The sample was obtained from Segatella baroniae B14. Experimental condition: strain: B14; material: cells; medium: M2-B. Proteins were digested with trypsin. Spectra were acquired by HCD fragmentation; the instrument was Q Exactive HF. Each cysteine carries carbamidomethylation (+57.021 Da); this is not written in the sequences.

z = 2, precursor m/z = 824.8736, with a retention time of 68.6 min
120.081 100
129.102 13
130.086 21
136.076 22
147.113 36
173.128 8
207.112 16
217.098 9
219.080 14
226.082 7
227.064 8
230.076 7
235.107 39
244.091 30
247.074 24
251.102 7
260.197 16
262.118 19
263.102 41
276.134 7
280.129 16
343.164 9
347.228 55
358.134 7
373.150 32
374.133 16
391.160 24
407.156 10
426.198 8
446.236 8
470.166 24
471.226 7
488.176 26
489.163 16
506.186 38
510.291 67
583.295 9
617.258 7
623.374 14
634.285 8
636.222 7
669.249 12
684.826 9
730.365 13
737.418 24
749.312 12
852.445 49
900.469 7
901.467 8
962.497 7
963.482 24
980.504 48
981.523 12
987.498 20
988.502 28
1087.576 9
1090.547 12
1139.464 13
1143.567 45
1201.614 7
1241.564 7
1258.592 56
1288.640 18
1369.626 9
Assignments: 147.113 is y1+; 260.197 is y2+; 347.228 is y3+; 510.291 is y4+; 623.374 is y5+; 737.418 is y6+; 852.445 is y7+; 980.504 is y8+; 1143.567 is y9+; 1258.592 is y10+; 263.102 is b2+; 391.160 is b3+; 506.186 is b4+; 669.249 is b5+; 1139.464 is b9+; 129.102 is y1-H2O+; 130.086 is y1-NH3+; 962.497 is y8-H2O+; 963.482 is y8-NH3+; 1241.564 is y10-NH3+; 1369.626 is y11-NH3+; 684.826 is y11-H2O++; 373.150 is b3-H2O+; 374.133 is b3-NH3+; 488.176 is b4-H2O+; 489.163 is b4-NH3+; 235.107 is a2+; 230.076 is int. DN; 244.091 is int. QD; 251.102 is int. YS; 276.134 is int. FQ; 358.134 is int. QDN; 407.156 is int. QDY; 120.081 is imm. F; 136.076 is imm. Y
Assignment: S[Formyl]FQDYQDNIYSIK [0.75] or [Formyl]-SFQDYQDNIYSIK [0.10] or none of these [0.15]
Protein match: Putative lipoprotein (PBR_0668, D8DZR1)
Observed mass: 1647.733 Da